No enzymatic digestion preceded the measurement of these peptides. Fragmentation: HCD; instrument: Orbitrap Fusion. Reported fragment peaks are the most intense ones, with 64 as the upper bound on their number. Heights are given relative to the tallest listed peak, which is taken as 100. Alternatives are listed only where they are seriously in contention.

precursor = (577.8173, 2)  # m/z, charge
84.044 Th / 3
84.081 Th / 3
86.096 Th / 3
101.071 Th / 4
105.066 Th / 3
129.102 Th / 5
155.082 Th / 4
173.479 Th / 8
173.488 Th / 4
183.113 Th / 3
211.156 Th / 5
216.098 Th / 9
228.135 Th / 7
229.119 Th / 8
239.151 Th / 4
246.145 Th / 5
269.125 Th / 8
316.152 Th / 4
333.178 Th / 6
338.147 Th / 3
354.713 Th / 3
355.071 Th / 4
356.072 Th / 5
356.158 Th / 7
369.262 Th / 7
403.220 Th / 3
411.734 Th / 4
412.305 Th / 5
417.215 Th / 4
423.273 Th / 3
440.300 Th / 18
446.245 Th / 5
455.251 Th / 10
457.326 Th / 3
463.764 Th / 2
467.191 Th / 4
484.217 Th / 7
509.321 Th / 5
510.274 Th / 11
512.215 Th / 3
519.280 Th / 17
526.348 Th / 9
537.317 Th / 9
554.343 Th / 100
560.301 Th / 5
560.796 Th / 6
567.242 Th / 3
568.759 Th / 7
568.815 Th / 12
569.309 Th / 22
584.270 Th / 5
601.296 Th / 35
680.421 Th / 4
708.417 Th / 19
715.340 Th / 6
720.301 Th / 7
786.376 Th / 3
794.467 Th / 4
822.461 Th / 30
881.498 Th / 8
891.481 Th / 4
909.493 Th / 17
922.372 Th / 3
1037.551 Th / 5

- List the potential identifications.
  RVLANPGNSQV (99%)

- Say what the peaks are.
  b5+ = 554.343, y6+ = 601.296, b8+ = 822.461, p-NH3++ = 569.309, b7+ = 708.417, b4+ = 440.300, b10++ = 519.280, b9+ = 909.493, p-H2O++ = 568.815, b10-H2O++ = 510.274, b9++ = 455.251, a5+ = 526.348, SQ internal = 216.098, b5-NH3+ = 537.317, NPG internal = 269.125, y2-NH3+ = 229.119, a9+ = 881.498, b3+ = 369.262, PGNSQ internal = 484.217, y2-H2O+ = 228.135, PGNS internal = 356.158, y7+ = 715.340, y3+ = 333.178, a4+ = 412.305, y6-NH3+ = 584.270, y2+ = 246.145, b9-H2O++ = 446.245, b10+ = 1037.551, a8+ = 794.467, b8++ = 411.734, b9-H2O+ = 891.481, a7+ = 680.421, PG internal = 155.082, Q immonium = 101.071, y3-NH3+ = 316.152, b2-NH3+ = 239.151, b4-NH3+ = 423.273, Q-NH3 immonium = 84.044, L/I immonium = 86.096, y8+ = 786.376, b7++ = 354.713, b8-NH3++ = 403.220

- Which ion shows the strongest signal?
  Ion b5+ is the peak at m/z 554.343: the first 5 residues (RVLAN), charge 1+.

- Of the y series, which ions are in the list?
  y2, y3, y6, y7 and y8.

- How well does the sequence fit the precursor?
  The m/z calculates to 577.8175, so the error is -0.3 ppm.